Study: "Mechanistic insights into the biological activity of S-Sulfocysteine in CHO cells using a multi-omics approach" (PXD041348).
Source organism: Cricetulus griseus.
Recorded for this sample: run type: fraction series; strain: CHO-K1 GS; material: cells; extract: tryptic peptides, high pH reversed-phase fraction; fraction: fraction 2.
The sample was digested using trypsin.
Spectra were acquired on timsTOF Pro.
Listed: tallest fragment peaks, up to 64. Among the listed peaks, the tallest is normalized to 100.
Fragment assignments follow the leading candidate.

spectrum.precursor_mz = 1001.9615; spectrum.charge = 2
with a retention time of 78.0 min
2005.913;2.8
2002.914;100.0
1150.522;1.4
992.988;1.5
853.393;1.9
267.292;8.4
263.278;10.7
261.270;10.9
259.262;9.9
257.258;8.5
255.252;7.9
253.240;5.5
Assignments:
1150.522: y11
853.393: b4
2002.914: prec
Top hit: [TMTpro]-C[Carbamidomethyl]LC[Carbamidomethyl]DPGYTGPAC[Carbamidomethyl]ATR [0.60]